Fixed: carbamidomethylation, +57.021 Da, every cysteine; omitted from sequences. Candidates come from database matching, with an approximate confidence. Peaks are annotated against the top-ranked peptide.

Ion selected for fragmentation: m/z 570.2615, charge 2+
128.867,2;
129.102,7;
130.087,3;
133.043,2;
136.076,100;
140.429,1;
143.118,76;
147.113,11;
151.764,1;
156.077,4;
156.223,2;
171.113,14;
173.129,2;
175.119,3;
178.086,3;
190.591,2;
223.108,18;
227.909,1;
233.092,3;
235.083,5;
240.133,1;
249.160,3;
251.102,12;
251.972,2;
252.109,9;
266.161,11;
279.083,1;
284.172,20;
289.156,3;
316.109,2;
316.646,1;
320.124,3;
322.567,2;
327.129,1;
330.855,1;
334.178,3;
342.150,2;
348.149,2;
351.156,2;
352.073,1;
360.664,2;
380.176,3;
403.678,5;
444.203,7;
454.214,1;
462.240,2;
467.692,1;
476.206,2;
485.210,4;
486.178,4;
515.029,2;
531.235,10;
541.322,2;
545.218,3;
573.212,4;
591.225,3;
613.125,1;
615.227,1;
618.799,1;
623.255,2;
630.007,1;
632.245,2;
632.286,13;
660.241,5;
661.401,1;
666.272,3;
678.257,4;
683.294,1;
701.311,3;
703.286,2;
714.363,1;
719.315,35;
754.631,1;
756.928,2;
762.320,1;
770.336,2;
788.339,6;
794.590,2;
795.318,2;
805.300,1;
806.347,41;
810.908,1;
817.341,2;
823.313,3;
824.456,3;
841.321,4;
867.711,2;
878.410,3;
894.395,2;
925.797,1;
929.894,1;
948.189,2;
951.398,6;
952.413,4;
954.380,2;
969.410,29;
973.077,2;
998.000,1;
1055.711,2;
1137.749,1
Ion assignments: Y immonium = 136.076 | a2 = 143.118 | y7 = 806.347 | y6 = 719.315 | y8 = 969.410 | y2 = 284.172 | YS-CO internal = 223.108 | b2 = 171.113 | y5 = 632.286 | YS internal = 251.102 | y1 = 147.113 | y2-H2O = 266.161 | y4 = 531.235 | y3 = 444.203 | y1-H2O = 129.102 | y7-H2O = 788.339 | y8-H2O = 951.398 | y7^2 = 403.678 | y8^2 = 485.210 | TSCH internal = 486.178 | b3 = 334.178 | y1-NH3 = 130.087 | y6-H2O = 701.311 | YS-H2O internal = 233.092 | C(cam) immonium = 133.043 | y8-H2O^2 = 476.206 | y6-H2O^2 = 351.156 | y5^2 = 316.646
Assignment: GIYSSTSCHK
Certainty: 99%
Modified residues: only the fixed ones
Theoretical neutral mass: 1138.5077 Da
Matched intensity: 74%
Bonds covered: 8 of 9
From protein: Pro-cathepsin H (CTSH, P09668)
Residues: 265-274
Neutral mass: 1138.508 Da

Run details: The sample under study is from Homo sapiens. Conditions of this sample: clinical group: histologically normal; time: adult; material: monocytes; extract: basic reversed-phase peptide fractionation; method: basic reversed-phase fractionation, LTQ Orbitrap Elite; fraction: 27. How were the ions fragmented? By HCD.